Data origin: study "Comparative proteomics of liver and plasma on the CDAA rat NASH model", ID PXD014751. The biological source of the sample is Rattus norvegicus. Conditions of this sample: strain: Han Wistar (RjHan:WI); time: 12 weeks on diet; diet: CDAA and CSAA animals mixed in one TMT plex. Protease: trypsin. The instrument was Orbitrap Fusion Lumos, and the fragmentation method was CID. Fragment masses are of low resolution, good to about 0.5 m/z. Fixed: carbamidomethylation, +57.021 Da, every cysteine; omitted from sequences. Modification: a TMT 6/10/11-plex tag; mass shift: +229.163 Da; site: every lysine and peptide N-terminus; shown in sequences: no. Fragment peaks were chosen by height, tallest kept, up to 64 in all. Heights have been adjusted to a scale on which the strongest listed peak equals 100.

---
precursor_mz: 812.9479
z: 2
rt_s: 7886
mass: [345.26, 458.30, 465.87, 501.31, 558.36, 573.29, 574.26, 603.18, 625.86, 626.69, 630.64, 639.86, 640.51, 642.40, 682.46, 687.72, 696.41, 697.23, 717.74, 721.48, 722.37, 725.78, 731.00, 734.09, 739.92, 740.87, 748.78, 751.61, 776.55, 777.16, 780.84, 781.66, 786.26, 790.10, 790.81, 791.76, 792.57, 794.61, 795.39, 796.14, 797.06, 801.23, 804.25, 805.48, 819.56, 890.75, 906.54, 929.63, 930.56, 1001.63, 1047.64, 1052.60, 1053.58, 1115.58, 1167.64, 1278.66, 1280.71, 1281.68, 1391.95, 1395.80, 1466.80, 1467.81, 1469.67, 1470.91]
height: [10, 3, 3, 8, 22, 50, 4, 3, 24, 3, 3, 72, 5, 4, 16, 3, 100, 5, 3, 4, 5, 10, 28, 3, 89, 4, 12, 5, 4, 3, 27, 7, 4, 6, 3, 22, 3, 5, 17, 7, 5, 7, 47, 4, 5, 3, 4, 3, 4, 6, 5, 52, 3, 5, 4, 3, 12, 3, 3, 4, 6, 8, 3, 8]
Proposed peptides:
#1 DLDKANYLSQ (99%)
Modifications: only the fixed ones; Monoisotopic mass: 1623.8874 Da; Backbone bonds with an ion: 9 of 9; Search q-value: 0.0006; Protein match: Aldehyde dehydrogenase, mitochondrial (Aldh2, P11884); Position in protein: 454-463; Taxon: Rattus norvegicus; Observed mass: 1623.881 Da; Specificity: one end was not made by the enzyme; Order not shown by the fragments: none
Fragment ions: 345.26 b1; 458.30 b2; 558.36 b6^2+; 573.29 b3; 574.26 b3 isotope; 639.86 b7^2+; 696.41 b8^2+; 731.00 b9-18^2+; 739.92 b9^2+; 804.25 prec-18^2+; 930.56 b4; 1001.63 b5; 1052.60 y7; 1053.58 y7 isotope; 1115.58 b6; 1167.64 y8; 1278.66 b7; 1280.71 y9; 1281.68 y9 isotope; 1391.95 b8